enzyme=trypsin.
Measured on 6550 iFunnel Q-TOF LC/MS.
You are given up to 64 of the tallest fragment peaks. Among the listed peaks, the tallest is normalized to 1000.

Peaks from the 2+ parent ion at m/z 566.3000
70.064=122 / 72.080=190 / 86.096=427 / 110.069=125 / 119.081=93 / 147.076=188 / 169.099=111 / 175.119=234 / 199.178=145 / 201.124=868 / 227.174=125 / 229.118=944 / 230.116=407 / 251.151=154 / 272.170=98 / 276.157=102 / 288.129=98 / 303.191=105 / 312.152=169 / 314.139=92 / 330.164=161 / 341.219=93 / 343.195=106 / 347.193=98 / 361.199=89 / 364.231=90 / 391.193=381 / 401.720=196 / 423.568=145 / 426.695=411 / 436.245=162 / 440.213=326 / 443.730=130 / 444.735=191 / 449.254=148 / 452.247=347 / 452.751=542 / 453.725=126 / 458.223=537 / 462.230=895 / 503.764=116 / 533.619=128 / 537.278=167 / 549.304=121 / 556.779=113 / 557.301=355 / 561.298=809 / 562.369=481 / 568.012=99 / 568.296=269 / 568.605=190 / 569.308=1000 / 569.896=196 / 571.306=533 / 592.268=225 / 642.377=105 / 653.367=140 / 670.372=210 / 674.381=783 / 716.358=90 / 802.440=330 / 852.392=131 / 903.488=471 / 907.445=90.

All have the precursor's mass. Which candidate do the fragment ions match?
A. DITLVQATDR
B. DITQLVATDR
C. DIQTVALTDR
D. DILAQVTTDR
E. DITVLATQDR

B fits best. Matching the b and y ions to the spectrum gives 10 for A, 14 for B, 8 for C, 5 for D and 7 for E.

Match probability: 0.99
Peak labels:
175.12 → y1
391.19 → y3
462.23 → y4
561.30 → y5
674.38 → y6
802.44 → y7
401.72 → y7^2
903.49 → y8
452.25 → y8^2
229.12 → b2
330.16 → b3
458.22 → b4
571.31 → b5
670.37 → b6
443.73 → y8-17^2
312.15 → b3-18
440.21 → b4-18
201.12 → a2
642.38 → a6
557.30 → p-18^2
341.22 → internal QLV
343.20 → internal ITQ
72.08 → Imm-V
86.10 → Imm-L/I